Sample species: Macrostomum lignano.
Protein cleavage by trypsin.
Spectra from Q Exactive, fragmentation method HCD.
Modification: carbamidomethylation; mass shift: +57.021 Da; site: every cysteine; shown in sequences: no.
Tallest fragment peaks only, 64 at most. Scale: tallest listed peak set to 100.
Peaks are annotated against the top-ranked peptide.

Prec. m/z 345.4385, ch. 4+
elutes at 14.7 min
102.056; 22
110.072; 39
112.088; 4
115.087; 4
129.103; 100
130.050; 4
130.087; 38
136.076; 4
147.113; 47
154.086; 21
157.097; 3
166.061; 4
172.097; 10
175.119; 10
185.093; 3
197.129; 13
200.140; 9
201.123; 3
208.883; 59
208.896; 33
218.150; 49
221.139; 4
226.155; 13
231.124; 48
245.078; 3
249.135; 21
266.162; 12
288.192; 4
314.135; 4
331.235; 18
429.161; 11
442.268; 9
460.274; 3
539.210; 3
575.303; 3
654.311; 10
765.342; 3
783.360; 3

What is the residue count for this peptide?
12 residues long.

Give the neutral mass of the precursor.
It is 1377.725 Da, since (m/z − 1.00728) × 4 gives that value.

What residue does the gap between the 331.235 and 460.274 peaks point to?
Between the peaks lies a gap of 129.039, matching glutamate (E), for which the residue mass is 129.043.

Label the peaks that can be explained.
- y1-18, 129.103
- y2, 218.150
- y1, 147.113
- imm H, 110.072
- y1-17, 130.087
- imm E, 102.056
- b2-17, 249.135
- y3, 331.235
- b2, 266.162
- internal PSED, 429.161
- internal PKPSED, 654.311
- y2-18, 200.140
- y4-18, 442.268
- internal PSE, 314.135
- y4, 460.274
- y5, 575.303
- y2-17, 201.123

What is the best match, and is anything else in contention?
KHPKPSEDELAK
Estimated confidence: 99%

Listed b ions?
b2.